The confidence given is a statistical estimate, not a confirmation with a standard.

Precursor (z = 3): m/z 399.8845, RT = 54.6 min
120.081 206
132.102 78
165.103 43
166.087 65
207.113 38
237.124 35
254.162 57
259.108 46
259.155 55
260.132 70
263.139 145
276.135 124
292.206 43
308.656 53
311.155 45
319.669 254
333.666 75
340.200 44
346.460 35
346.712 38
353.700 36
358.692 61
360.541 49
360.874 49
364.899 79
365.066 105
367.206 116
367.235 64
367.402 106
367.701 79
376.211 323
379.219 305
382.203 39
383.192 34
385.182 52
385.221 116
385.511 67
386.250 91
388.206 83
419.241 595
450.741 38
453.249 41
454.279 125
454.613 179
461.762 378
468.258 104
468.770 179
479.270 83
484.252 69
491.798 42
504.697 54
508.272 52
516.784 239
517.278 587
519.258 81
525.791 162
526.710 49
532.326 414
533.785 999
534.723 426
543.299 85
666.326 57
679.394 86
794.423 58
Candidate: FQKDFLRPF, probability 0.99
Precursor mass error: -2.1 ppm
Cleavages seen: 8 of 8
Observed mass: 1196.632 Da
Peak assignments: 166.087 -> y1, 263.139 -> y2, 419.241 -> y3, 532.326 -> y4, 679.394 -> y5, 340.200 -> y5++, 794.423 -> y6, 461.762 -> y7++, 525.791 -> y8++, 276.135 -> b2, 519.258 -> b4, 260.132 -> b4++, 666.326 -> b5, 333.666 -> b5++, 468.258 -> b7++, 516.784 -> b8++, 453.249 -> y7-NH3++, 517.278 -> y8-NH3++, 259.108 -> b2-NH3, 508.272 -> b8-NH3++, 254.162 -> int RP, 120.081 -> Imm-F

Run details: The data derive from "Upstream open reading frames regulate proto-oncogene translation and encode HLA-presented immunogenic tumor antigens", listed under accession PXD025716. Taxon: Homo sapiens. Sample details: material: CD34-enriched hematopoietic progenitor cells from mobilized blood; clinical group: benign (no hematological malignancy); extract: HLA class I peptides (W6/32 immunoaffinity); method: nano-LC-MS/MS, Orbitrap Fusion Lumos, CID, positive. The peptides were not produced by a protease digestion step. Precursors were fragmented using CID.